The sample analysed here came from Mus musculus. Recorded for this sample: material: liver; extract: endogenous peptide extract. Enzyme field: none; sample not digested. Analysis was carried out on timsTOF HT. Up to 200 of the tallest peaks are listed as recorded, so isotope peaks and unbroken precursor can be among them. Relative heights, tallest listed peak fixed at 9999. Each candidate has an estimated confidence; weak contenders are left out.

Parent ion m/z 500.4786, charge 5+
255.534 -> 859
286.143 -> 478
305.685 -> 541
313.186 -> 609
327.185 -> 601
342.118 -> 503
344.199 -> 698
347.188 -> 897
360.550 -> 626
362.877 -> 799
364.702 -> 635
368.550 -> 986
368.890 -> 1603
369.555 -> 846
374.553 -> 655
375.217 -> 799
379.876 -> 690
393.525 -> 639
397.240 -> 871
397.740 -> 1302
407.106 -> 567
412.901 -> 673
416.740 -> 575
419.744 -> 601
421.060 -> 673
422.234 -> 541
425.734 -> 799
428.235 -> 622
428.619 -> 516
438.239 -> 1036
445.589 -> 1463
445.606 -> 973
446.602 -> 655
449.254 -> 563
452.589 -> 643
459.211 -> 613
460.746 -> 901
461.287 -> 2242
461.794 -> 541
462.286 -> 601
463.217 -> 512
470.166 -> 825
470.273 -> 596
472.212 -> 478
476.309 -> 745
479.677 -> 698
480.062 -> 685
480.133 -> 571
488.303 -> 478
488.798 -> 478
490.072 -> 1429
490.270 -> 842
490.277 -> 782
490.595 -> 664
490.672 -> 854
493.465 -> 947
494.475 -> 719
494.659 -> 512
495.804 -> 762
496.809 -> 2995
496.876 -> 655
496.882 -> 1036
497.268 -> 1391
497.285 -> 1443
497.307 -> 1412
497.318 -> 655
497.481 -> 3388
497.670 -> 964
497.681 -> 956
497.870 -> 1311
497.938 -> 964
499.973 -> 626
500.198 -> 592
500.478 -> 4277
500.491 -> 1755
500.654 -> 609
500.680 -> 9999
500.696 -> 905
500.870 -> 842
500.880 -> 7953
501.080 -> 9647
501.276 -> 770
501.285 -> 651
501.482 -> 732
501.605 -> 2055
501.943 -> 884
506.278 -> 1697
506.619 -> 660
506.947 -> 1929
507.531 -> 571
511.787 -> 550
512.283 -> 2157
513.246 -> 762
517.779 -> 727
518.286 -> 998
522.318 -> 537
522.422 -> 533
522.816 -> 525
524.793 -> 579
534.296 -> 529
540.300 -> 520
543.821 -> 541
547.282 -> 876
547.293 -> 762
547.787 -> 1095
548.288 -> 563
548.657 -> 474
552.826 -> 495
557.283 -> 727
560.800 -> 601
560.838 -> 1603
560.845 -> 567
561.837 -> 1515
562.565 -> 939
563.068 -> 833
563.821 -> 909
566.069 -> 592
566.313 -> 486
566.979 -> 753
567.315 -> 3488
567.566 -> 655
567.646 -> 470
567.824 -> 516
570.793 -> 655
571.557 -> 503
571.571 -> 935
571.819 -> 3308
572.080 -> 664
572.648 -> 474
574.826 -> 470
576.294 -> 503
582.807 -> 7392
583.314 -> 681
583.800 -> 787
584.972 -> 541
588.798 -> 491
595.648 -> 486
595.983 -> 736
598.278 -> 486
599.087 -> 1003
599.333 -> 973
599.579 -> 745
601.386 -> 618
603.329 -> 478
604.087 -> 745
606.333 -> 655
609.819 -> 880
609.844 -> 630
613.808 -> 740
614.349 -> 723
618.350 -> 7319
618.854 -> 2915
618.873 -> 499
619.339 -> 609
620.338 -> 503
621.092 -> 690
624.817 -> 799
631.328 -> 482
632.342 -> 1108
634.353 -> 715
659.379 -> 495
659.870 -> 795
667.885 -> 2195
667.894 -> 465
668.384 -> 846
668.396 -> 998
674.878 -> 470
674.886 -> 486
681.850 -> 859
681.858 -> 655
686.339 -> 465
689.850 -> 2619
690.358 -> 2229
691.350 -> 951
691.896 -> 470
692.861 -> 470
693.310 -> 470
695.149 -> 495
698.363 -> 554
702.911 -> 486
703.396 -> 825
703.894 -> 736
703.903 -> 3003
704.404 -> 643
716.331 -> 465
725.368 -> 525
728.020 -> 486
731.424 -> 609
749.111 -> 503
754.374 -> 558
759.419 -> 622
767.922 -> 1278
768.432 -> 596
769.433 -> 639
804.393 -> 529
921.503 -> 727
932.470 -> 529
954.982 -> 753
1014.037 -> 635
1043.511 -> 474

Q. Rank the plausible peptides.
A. SQKKKNSYEAVDQAKYSRLVR
Certainty: secure

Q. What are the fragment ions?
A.
286.143  int(AVD)
344.199  b3+
397.240  y6++
445.589  y11+++
461.287  y7++
496.809  y8++
496.876  parent-H2O^5
500.478  parent^5
500.680  parent^5 M+1
500.880  parent^5 M+2
501.080  parent^5 M+3
512.283  y13+++
547.282  b9++
547.787  b9++ M+1
548.288  b9++ M+2
560.838  y9++
582.807  b10++
583.314  b10++ M+1
595.648  y15+++
595.983  y15+++ M+1
609.844  y10-NH3++
618.350  y10++
618.854  y10++ M+1
632.342  b11++
659.379  y11-NH3++
667.885  y11++
668.384  y11++ M+1
689.850  b12++
690.358  b12++ M+1
703.396  y12++
703.894  y12++ M+1
759.419  y13-NH3++
767.922  y13++
1014.037  y17++

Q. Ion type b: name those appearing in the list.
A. b3, b9, b10, b11 and b12.